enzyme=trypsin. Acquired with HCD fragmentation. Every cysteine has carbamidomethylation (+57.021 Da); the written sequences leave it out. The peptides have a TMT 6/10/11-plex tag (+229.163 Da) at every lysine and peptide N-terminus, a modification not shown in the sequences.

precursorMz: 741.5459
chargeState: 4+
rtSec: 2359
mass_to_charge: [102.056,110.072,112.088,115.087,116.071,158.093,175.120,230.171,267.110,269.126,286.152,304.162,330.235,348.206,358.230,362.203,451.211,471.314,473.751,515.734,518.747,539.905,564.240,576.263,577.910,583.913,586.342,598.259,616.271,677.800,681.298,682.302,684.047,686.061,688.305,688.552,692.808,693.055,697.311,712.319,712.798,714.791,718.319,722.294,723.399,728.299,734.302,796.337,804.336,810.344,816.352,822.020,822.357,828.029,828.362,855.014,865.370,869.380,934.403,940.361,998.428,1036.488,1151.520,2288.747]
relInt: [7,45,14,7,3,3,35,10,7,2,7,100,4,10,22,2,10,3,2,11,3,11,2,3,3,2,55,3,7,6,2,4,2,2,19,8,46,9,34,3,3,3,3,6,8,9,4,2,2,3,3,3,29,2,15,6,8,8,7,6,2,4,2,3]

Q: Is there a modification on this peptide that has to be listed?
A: Yes, this peptide carries phosphorylation on S6 and phosphorylation on S17.

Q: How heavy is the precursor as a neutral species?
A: 2962.154 Da [(m/z − 1.00728) × 4].

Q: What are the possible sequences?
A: QLDHES(+79.97)DDADREDEERS(+79.97)QDER (99%)

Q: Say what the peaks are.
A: 102.056 = Imm-E, 110.072 = Imm-H, 112.088 = Imm-R-NH3, 158.093 = y1-NH3, 175.120 = y1, 230.171 = tag ion, 267.110 = internal-HE, 286.152 = y2-H2O, 304.162 = y2, 330.235 = a1, 358.230 = b1, 362.203 = b4^2, 451.211 = y7-H3PO4^2, 471.314 = b2, 515.734 = y8-H3PO4^2, 518.747 = b7-H3PO4^2, 576.263 = b8-H3PO4^2, 586.342 = b3, 616.271 = y5-H3PO4, 723.399 = b4, 796.337 = b11^2, 869.380 = b13-H3PO4^2, 998.428 = b15-H3PO4^2, 1036.488 = b7-H3PO4, 1151.520 = b8-H3PO4

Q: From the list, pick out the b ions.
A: b1, b2, b3, b4 and b11.

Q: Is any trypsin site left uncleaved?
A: 2 skipped, after R11 and R16.

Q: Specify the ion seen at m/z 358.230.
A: The peak at m/z 358.230 is b1: the first residue (Q), charge 1+.